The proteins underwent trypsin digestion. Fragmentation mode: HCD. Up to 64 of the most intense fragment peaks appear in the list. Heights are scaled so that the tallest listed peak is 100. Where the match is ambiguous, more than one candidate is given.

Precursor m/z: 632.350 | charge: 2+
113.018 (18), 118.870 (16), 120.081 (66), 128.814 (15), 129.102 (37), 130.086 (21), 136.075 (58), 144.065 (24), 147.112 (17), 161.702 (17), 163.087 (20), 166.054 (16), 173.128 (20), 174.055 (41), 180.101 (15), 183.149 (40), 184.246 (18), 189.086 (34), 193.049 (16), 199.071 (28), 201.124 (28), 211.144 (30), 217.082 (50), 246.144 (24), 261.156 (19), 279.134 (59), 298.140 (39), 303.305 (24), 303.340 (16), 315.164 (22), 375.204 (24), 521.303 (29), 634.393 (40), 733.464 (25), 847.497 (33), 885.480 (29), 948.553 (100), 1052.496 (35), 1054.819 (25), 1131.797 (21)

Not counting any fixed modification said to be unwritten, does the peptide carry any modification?
No, none to report.

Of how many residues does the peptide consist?
Residue count: 11.

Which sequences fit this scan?
DTVTNVLNFIK
Estimated probability: 99%

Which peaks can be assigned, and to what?
imm F (120.081), y1-H2O (129.102), y1-NH3 (130.086), y1 (147.112), a2 (189.086), b2-H2O (199.071), b2 (217.082), b3-H2O (298.140), int(VTN) (315.164), int(LNF) (375.204), y4 (521.303), y5 (634.393), y6 (733.464), y7 (847.497), y8 (948.553)